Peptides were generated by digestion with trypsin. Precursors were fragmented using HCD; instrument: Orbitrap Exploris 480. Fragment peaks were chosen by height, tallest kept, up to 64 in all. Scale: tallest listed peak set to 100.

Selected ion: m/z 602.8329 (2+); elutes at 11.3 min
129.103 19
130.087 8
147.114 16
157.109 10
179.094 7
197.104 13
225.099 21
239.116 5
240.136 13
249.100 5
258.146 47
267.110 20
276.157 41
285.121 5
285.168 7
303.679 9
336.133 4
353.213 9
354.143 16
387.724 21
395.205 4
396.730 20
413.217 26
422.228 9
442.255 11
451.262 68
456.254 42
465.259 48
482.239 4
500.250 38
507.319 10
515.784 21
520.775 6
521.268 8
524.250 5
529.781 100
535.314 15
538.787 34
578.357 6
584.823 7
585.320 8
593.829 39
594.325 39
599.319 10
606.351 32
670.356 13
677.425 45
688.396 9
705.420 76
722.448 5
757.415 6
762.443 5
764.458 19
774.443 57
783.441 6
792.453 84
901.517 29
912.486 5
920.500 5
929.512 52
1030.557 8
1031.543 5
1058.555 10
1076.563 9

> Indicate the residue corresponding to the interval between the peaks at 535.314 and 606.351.
Observed 71.037, residue mass 71.037, matched to alanine (A).

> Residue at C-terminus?
K, that is, lysine.

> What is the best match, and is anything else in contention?
RQHLAVSHEK
Assignment confidence: 0.99

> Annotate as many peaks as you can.
129.103 is y1-H2O | 130.087 is y1-NH3 | 147.114 is y1 | 197.104 is internal-SH-CO | 225.099 is internal-SH | 239.116 is internal-HE-CO | 249.100 is internal-HE-H2O | 258.146 is y2-H2O | 267.110 is internal-HE | 276.157 is y2 | 285.168 is b2 | 303.679 is b5(2+) | 336.133 is internal-SHE-H2O | 353.213 is b6(2+) | 354.143 is internal-SHE | 387.724 is b7-H2O(2+) | 395.205 is y3-H2O | 396.730 is b7(2+) | 413.217 is y3 | 422.228 is b3 | 456.254 is b8-H2O(2+) | 465.259 is b8(2+) | 482.239 is y4-H2O | 500.250 is y4 | 507.319 is a4 | 515.784 is y9-H2O(2+) | 520.775 is b9-H2O(2+) | 521.268 is b9-NH3(2+) | 529.781 is b9(2+) | 535.314 is b4 | 578.357 is a5 | 593.829 is prec-H2O(2+) | 594.325 is prec-NH3(2+) | 599.319 is y5 | 606.351 is b5 | 670.356 is y6 | 677.425 is a6 | 688.396 is b6-NH3 | 705.420 is b6 | 764.458 is a7 | 774.443 is b7-H2O | 783.441 is y7 | 792.453 is b7 | 901.517 is a8 | 912.486 is b8-NH3 | 920.500 is y8 | 929.512 is b8 | 1030.557 is y9-H2O | 1031.543 is y9-NH3 | 1058.555 is b9

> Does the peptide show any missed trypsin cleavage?
Yes; the enzyme missed 1, after R1.